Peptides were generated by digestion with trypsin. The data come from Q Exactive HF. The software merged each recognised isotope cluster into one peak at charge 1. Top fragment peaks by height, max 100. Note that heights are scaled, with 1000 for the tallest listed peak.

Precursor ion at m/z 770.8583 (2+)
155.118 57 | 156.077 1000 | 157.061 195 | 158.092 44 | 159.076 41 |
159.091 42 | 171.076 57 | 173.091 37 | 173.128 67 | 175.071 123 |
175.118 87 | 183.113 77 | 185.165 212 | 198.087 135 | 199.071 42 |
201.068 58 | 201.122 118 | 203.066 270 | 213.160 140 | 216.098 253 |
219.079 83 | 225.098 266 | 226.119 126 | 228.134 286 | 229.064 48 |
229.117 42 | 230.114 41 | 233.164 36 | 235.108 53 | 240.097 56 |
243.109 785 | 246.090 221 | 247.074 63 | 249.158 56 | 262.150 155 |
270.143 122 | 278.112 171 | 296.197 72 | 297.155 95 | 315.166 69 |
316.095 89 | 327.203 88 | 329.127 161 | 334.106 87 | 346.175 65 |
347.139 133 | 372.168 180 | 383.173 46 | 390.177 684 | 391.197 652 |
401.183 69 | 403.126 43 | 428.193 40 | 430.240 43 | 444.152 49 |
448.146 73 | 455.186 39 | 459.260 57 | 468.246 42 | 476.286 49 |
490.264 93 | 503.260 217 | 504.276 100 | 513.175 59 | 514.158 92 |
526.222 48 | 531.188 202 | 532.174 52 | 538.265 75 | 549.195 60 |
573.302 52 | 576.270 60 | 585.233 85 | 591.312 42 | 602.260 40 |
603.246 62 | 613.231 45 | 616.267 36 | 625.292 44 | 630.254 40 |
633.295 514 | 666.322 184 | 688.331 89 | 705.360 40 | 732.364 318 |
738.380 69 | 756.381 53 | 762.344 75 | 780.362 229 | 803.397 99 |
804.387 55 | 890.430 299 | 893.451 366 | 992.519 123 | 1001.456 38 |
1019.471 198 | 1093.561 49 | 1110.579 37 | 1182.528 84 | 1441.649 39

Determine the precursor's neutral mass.
By the relation M = (m/z − 1.00728) × 2, M is 1539.702 Da.

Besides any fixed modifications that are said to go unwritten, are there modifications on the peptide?
No, there is none to report.

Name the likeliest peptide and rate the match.
SDMNTVLNYIFSH
Estimated confidence: 99%

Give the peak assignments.
156.077 [y1] | 175.071 [a2] | 203.066 [b2] | 225.098 [y2-H2O] | 243.109 [y2] | 297.155 [NTV-H2O internal] | 315.166 [NTV internal] | 316.095 [b3-H2O] | 327.203 [VLN internal] | 329.127 [MNT-H2O internal] | 334.106 [b3] | 347.139 [MNT internal] | 372.168 [y3-H2O] | 390.177 [y3] | 391.197 [LNY internal] | 448.146 [b4] | 490.264 [VLNY internal] | 503.260 [y4] | 531.188 [b5-H2O] | 532.174 [b5-NH3] | 538.265 [NYIF internal] | 549.195 [b5] | 630.254 [b6-H2O] | 666.322 [y5] | 762.344 [prec-NH3^2+] | 780.362 [y6] | 893.451 [y7] | 992.519 [y8] | 1093.561 [y9]

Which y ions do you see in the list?
y1, y2, y3, y4, y5, y6, y7, y8 and y9.